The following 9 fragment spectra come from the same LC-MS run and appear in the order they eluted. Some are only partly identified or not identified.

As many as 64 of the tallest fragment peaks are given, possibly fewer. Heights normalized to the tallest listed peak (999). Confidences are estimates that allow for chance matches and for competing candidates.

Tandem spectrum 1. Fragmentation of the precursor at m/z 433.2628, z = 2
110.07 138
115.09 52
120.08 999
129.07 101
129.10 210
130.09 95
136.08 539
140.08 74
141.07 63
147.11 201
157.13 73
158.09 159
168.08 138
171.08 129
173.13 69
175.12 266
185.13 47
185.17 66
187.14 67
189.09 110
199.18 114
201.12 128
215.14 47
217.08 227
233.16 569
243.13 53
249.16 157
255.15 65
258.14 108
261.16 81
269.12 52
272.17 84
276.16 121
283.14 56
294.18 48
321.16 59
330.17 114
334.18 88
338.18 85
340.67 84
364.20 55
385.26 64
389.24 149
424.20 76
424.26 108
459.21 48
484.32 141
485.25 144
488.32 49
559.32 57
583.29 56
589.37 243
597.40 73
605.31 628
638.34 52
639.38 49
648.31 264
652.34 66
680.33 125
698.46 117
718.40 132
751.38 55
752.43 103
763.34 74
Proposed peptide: QGT[Dehydrated]IVIPR
How sure: very weak
Not ruled out: none
Matched peaks:
m/z 175.12: y1
m/z 272.17: y2
m/z 385.26: y3
m/z 484.32: y4
m/z 597.40: y5
m/z 269.12: b3
m/z 255.15: y2-NH3
m/z 168.08: b2-H2O
m/z 364.20: b4-H2O
m/z 158.09: a2
m/z 424.26: parent-H2O(2+)

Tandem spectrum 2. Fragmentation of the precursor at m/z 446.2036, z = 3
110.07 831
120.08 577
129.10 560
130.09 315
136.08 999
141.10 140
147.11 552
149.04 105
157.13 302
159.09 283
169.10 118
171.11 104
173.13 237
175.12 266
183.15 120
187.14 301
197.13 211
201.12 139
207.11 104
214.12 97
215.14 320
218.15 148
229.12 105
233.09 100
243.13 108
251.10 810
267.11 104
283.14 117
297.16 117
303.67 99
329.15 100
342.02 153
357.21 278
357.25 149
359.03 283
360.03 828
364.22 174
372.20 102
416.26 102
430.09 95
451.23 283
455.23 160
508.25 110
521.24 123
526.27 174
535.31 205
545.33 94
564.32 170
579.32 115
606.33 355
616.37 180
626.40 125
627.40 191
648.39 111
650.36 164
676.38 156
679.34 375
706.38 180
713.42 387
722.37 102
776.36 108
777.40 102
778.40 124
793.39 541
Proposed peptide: DYWEHPQAYK
How sure: weak
Not ruled out: none
Matched peaks:
m/z 147.11: y1
m/z 606.33: y5
m/z 303.67: y5(2+)
m/z 372.20: y6(2+)
m/z 129.10: y1-H2O
m/z 130.09: y1-NH3
m/z 521.24: y8-NH3(2+)
m/z 251.10: a2
m/z 297.16: internal PQA
m/z 110.07: imm. H
m/z 136.08: imm. Y
m/z 159.09: imm. W

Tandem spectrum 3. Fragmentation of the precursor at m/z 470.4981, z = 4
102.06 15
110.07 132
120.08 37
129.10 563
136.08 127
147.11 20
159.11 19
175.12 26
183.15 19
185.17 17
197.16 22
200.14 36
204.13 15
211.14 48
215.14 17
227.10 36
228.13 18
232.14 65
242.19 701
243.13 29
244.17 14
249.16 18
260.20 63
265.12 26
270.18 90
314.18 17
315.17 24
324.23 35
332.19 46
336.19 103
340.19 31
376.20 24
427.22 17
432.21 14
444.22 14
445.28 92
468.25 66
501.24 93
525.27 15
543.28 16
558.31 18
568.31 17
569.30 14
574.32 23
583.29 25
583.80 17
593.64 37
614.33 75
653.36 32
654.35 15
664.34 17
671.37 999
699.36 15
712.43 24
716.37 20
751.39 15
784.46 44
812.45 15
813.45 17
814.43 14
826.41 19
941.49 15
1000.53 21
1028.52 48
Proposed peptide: VSDC[Carbamidomethyl]VRPITVHIGPDGR with an M+1 precursor
How sure: strong
Not ruled out: none
Calculated monoisotopic mass: 1876.9578 Da | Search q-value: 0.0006
Matched peaks:
m/z 175.12: y1
m/z 232.14: y2
m/z 444.22: y4
m/z 501.24: y5
m/z 614.33: y6
m/z 751.39: y7
m/z 376.20: y7(2+)
m/z 593.64: y16(3+)
m/z 1028.52: b9
m/z 159.11: a2
m/z 1000.53: a9
m/z 110.07: imm. H

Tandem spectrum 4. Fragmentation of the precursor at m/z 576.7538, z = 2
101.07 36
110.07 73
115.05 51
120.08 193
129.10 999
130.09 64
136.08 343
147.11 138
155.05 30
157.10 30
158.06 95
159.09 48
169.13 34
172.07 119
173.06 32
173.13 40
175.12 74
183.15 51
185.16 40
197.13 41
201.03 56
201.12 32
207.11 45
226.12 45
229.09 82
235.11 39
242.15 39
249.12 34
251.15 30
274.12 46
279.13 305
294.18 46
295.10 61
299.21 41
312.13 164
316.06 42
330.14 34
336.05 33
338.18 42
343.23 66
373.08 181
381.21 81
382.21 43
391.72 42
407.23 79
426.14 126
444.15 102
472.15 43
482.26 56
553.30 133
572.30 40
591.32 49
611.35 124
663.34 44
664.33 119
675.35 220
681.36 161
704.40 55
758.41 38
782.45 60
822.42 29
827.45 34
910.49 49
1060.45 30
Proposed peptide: C[Pyro-carbamidomethyl]GDGVQATSFK
How sure: moderate
Not ruled out: none
Matched peaks:
m/z 147.11: y1
m/z 294.18: y2
m/z 381.21: y3
m/z 482.26: y4
m/z 553.30: y5
m/z 681.36: y6
m/z 201.03: b2
m/z 316.06: b3
m/z 373.08: b4
m/z 472.15: b5
m/z 129.10: y1-H2O
m/z 130.09: y1-NH3
m/z 663.34: y6-H2O
m/z 664.33: y6-NH3
m/z 444.15: a5
m/z 101.07: imm. Q
m/z 120.08: imm. F

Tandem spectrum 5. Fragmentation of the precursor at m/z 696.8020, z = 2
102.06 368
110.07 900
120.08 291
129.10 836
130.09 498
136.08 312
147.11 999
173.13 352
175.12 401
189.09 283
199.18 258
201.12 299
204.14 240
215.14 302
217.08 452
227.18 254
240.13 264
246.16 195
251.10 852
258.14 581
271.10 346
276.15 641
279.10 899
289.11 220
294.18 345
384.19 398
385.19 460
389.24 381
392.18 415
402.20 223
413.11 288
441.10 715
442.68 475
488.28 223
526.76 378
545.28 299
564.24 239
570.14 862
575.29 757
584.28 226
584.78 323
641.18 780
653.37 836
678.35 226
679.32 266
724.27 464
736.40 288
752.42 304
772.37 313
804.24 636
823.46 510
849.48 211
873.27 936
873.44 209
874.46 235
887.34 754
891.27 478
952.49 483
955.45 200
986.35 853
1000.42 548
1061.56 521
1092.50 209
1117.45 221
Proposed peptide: C[Pyro-carbamidomethyl]C[Carbamidomethyl]HEAYSIIEK
How sure: strong
Not ruled out: none
Calculated monoisotopic mass: 1391.5850 Da | Precursor error: +3.2 ppm | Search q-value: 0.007
Matched peaks:
m/z 147.11: y1
m/z 276.15: y2
m/z 389.24: y3
m/z 752.42: y6
m/z 823.46: y7
m/z 952.49: y8
m/z 545.28: y9(2+)
m/z 441.10: b3
m/z 570.14: b4
m/z 641.18: b5
m/z 804.24: b6
m/z 891.27: b7
m/z 1117.45: b9
m/z 129.10: y1-H2O
m/z 130.09: y1-NH3
m/z 258.14: y2-H2O
m/z 873.27: b7-H2O
m/z 986.35: b8-H2O
m/z 413.11: a3
m/z 173.13: internal SI-CO
m/z 199.18: internal II-CO
m/z 201.12: internal SI
m/z 227.18: internal II
m/z 251.10: internal YS
m/z 102.06: imm. E
m/z 110.07: imm. H
m/z 136.08: imm. Y

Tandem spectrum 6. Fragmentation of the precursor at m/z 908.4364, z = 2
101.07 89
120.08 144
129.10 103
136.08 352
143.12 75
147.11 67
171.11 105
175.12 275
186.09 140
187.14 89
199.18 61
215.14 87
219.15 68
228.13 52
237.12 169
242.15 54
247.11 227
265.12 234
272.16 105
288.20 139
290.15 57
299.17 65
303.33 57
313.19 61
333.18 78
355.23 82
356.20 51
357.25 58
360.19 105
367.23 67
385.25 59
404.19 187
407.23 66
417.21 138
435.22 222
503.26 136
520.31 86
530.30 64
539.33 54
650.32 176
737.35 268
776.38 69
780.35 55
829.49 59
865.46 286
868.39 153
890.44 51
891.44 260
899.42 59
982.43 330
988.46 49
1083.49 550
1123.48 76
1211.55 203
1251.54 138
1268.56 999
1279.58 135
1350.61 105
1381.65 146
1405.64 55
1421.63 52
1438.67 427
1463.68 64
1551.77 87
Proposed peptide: YTIGLGQTNMSFVNDR
How sure: very strong
Not ruled out: none
Calculated monoisotopic mass: 1814.8621 Da | Precursor error: -2.1 ppm | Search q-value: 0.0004
Matched peaks:
m/z 175.12: y1
m/z 290.15: y2
m/z 404.19: y3
m/z 503.26: y4
m/z 650.32: y5
m/z 737.35: y6
m/z 868.39: y7
m/z 982.43: y8
m/z 1083.49: y9
m/z 1211.55: y10
m/z 1268.56: y11
m/z 1381.65: y12
m/z 1438.67: y13
m/z 1551.77: y14
m/z 776.38: y14(2+)
m/z 265.12: b2
m/z 435.22: b4
m/z 1251.54: y11-NH3
m/z 1421.63: y13-NH3
m/z 247.11: b2-H2O
m/z 360.19: b3-H2O
m/z 417.21: b4-H2O
m/z 530.30: b5-H2O
m/z 237.12: a2
m/z 407.23: a4
m/z 899.42: parent-H2O(2+)
m/z 143.12: internal IG-CO
m/z 171.11: internal IG
m/z 186.09: internal GQ
m/z 187.14: internal TI-CO
m/z 215.14: internal TI
m/z 228.13: internal GLG
m/z 272.16: internal TIG
m/z 299.17: internal LGQ
m/z 385.25: internal TIGL
m/z 101.07: imm. Q
m/z 120.08: imm. F
m/z 136.08: imm. Y

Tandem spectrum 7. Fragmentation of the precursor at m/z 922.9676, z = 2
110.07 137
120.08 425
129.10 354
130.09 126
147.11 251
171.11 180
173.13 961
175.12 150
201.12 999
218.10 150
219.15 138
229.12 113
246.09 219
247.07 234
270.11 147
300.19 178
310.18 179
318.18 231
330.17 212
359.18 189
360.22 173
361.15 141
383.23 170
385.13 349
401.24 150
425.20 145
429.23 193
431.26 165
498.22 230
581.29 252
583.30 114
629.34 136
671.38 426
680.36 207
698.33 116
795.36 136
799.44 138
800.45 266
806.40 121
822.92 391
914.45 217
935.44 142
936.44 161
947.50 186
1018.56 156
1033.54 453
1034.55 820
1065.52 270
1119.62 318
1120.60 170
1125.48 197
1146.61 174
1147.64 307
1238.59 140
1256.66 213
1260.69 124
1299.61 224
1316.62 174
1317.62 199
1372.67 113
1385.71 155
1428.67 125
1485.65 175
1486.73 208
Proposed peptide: unassigned

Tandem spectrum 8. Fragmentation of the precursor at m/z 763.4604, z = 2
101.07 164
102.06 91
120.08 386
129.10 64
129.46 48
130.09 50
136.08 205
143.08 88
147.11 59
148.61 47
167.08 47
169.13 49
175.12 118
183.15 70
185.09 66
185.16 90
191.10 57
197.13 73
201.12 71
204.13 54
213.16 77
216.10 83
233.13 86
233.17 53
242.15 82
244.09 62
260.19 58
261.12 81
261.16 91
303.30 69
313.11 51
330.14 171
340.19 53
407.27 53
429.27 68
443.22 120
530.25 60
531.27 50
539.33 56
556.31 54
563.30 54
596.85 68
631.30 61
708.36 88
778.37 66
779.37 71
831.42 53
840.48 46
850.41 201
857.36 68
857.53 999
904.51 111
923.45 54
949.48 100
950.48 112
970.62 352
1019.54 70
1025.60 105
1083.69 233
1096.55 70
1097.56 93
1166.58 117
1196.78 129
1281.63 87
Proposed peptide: NSQLLLPPLVLYR
How sure: strong
Not ruled out: none
Calculated monoisotopic mass: 1524.9028 Da | Precursor error: +2.3 ppm | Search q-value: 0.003
Matched peaks:
m/z 175.12: y1
m/z 857.53: y7
m/z 429.27: y7(2+)
m/z 970.62: y8
m/z 1083.69: y9
m/z 1196.78: y10
m/z 330.14: b3
m/z 443.22: b4
m/z 556.31: b5
m/z 313.11: b3-NH3
m/z 407.27: internal PPLV
m/z 101.07: imm. Q
m/z 136.08: imm. Y

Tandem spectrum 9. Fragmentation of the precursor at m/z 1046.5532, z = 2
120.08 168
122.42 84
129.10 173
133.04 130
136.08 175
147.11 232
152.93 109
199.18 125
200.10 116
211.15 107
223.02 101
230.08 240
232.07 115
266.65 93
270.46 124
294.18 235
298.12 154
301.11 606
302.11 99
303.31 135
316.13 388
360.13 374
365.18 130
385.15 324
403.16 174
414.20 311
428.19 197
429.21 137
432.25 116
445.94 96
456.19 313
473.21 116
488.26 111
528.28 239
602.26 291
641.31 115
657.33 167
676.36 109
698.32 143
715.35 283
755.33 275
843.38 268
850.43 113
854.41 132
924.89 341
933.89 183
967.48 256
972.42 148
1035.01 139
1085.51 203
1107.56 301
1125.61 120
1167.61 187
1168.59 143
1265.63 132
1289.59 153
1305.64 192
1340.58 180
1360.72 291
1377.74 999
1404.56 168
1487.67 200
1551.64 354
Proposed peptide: ELC[Carbamidomethyl]AQLPITVLVNNVGQSH
How sure: very strong
Not ruled out: none
Calculated monoisotopic mass: 2091.0783 Da | Precursor error: +6.5 ppm | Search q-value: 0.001
Matched peaks:
m/z 428.19: y4
m/z 641.31: y6
m/z 755.33: y7
m/z 854.41: y8
m/z 967.48: y9
m/z 1167.61: y11
m/z 1377.74: y13
m/z 403.16: b3
m/z 602.26: b5
m/z 715.35: b6
m/z 1125.61: b10
m/z 1360.72: y13-NH3
m/z 385.15: b3-H2O
m/z 456.19: b4-H2O
m/z 698.32: b6-NH3
m/z 360.13: internal C[Carbamidomethyl]AQ
m/z 133.04: imm. C(cam)

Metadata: Proteolysis: trypsin. The fragmentation method was HCD.